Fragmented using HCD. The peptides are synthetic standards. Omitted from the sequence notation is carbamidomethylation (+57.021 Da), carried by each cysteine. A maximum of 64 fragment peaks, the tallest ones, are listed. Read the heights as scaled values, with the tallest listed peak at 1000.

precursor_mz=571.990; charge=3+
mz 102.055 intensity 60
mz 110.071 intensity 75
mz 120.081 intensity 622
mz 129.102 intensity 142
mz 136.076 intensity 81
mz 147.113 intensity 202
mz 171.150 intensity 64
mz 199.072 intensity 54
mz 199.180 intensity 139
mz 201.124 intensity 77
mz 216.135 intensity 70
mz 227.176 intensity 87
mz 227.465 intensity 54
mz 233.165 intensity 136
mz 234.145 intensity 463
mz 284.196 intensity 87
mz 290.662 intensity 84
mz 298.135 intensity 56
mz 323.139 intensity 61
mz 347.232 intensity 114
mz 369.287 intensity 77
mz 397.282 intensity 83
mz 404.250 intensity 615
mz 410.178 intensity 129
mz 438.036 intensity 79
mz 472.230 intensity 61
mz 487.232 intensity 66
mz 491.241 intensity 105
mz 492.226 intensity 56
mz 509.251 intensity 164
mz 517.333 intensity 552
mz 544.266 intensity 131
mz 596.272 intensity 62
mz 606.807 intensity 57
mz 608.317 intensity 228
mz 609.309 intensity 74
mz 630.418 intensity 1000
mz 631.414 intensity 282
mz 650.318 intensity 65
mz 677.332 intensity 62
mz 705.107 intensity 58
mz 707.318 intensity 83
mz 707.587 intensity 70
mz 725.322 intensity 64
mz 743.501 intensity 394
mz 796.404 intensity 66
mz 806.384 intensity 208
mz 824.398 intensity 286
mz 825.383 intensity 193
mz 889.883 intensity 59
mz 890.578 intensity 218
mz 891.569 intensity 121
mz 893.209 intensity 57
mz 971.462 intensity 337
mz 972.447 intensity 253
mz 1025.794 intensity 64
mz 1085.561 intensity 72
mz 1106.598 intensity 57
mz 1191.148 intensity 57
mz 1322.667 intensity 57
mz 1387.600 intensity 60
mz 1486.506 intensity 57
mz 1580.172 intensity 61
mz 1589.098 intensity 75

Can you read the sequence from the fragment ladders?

The precursor at m/z 571.990 with charge 3+ has a neutral mass of 1712.948 Da.

y ions in order from the C-terminus, measured from water plus a proton (19.018):
y1 147.113: +128.095 = K
y2 234.145: +87.032 = S
y3 347.232: +113.087 = L/I
y4 404.250: +57.018 = G
y5 517.333: +113.083 = L/I
y6 630.418: +113.085 = L/I
y7 743.501: +113.083 = L/I
y8 890.578: +147.077 = F
MH+ exceeds the last y ion by 823.38, corresponding to a gap that this step does not resolve

The b ions, taken from the N-terminus, build up from a proton (1.007):
b? 410.178: +409.171 = a gap that this step does not resolve
b? 509.251: +99.073 = V
b? 608.317: +99.066 = V
b? 824.398: +216.081 = a gap, perhaps D + T, or E + S
b? 971.462: +147.064 = F

Putting the steps together: <gap 409.171>VV<gap 216.081>FLLLGLSK. This is not a full sequence. Each L may be isoleucine.

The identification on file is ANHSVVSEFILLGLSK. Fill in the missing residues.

ANHS accounts for the 409.171 gap (calc. 409.171).
SE accounts for the 216.081 gap (calc. 216.075).
The whole peptide comes to 1712.946 Da, against 1712.948 measured.

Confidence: 0.99
Labelled peaks: y1 at 147.113, y2 at 234.145, y3 at 347.232, y4 at 404.250, y5 at 517.333, y6 at 630.418, y7 at 743.501, y8 at 890.578, b4 at 410.178, b5 at 509.251, b6 at 608.317, b8 at 824.398, b9 at 971.462, y1-H2O at 129.102, y2-H2O at 216.135, b5-H2O at 491.241, b5-NH3 at 492.226, b7-H2O at 677.332, b8-H2O at 806.384, internal IL-CO at 199.180, internal LS at 201.124, internal IL at 227.176, internal LLG at 284.196, internal ILLG at 397.282, immonium E at 102.055, immonium H at 110.071, immonium F at 120.081